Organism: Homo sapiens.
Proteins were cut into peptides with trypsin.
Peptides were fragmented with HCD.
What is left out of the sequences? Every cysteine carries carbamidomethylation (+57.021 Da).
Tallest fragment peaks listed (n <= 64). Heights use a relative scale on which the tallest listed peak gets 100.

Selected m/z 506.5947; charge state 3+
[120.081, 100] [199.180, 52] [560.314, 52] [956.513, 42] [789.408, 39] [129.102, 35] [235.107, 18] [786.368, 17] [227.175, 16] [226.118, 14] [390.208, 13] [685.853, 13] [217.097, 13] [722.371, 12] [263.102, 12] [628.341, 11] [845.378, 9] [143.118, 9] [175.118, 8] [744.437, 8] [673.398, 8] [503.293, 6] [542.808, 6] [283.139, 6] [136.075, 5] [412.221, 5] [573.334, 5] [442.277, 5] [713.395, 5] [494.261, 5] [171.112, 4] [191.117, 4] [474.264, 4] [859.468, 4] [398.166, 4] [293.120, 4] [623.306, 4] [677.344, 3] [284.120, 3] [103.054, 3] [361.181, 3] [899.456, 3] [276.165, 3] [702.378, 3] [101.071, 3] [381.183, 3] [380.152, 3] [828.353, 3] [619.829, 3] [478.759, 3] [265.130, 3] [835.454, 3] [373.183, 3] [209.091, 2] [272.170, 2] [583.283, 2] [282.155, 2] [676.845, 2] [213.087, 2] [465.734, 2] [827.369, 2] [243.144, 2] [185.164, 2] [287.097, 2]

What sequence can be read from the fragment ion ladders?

A neutral mass of 1516.762 Da follows from the precursor at m/z 506.5947 with charge 3+.

We read the y series from the C-terminus, starting from water plus a proton (19.018):
y1 175.118: +156.100 = R
y2 276.165: +101.047 = T
y3 390.208: +114.043 = N
y4 503.293: +113.085 = L/I
y5 560.314: +57.021 = G
y6 673.398: +113.084 = L/I
y7 744.437: +71.039 = A
y8 859.468: +115.031 = D
y9 956.513: +97.045 = P
From the last y ion to the whole peptide (MH+): 561.26 = a stretch of undetermined residues

b-ion ladder, read starting at the N-terminus, from a single proton (1.007):
b2 263.102: +262.095 = maybe D + F, or M + M; order not shown
b(n) 845.378: +582.276 = a stretch of undetermined residues

Between the cleavages of b 263.102 and y 956.513, by the precursor mass: 299.16 = maybe L/I + W; order not shown

Combined: <262.095><299.16>PDALGLNTR. These steps give only the mass of each gap. Mass does not tell L from I, so L stands for either.

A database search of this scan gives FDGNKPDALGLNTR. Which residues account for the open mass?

The gap of 262.095 is FD, calculated 262.095.
The gap of 299.16 is GNK, calculated 299.159.
The peptide's calculated mass is 1516.763 Da.

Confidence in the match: firm
What each peak is:
- 120.081: imm(F)
- 143.118: internal LG-CO
- 171.112: internal LG
- 175.118: y1
- 213.087: internal PD
- 235.107: a2
- 243.144: y4-H2O²⁺
- 263.102: b2
- 276.165: y2
- 287.097: internal DGN
- 373.183: y3-NH3
- 390.208: y3
- 412.221: internal KPDA
- 478.759: y9²⁺
- 503.293: y4
- 542.808: y10²⁺
- 560.314: y5
- 619.829: y12-NH3²⁺
- 628.341: y12²⁺
- 673.398: y6
- 676.845: y13-H2O²⁺
- 677.344: y13-NH3²⁺
- 685.853: y13²⁺
- 744.437: y7
- 827.369: b8-H2O
- 828.353: b8-NH3
- 845.378: b8
- 859.468: y8
- 956.513: y9